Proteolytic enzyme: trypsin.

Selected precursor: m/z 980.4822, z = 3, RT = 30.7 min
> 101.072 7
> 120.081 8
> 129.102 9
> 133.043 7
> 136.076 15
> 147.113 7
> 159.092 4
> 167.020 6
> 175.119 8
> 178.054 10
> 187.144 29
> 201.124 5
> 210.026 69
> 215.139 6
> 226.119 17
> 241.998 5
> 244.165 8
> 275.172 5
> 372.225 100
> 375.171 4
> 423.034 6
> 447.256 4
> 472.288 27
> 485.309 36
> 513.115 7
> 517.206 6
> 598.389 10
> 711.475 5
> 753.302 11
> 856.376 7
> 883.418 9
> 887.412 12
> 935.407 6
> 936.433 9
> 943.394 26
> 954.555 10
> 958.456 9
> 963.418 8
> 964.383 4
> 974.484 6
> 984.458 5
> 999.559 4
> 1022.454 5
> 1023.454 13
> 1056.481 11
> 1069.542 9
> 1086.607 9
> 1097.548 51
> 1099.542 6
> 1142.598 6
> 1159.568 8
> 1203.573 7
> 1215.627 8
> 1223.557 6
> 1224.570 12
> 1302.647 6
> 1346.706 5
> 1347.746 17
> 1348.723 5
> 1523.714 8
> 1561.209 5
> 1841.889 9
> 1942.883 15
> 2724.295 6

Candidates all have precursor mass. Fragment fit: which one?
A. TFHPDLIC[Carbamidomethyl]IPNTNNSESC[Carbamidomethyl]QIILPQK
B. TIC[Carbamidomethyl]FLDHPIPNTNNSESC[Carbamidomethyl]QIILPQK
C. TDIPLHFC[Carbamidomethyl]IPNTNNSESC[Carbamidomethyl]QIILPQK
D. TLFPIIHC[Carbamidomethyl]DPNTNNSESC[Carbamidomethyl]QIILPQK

B: TIC[Carbamidomethyl]FLDHPIPNTNNSESC[Carbamidomethyl]QIILPQK. In terms of matched b and y ions, the counts are 13 for A, 16 for B, 13 for C and 13 for D.

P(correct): 0.99
Matched peaks: y1 147.113 | y2 275.172 | y3 372.225 | y4 485.309 | y5 598.389 | y6 711.475 | y8 999.559 | y9 1086.607 | y10 1215.627 | y11 1302.647 | b2 215.139 | b3 375.171 | b7 887.412 | b8 984.458 | b9 1097.548 | b13 1523.714 | y1-H2O 129.102 | a2 187.144 | precursor-H2O+++ 974.484 | internal-PQ 226.119 | Imm-Q 101.072 | Imm-F 120.081 | Imm-C(cam) 133.043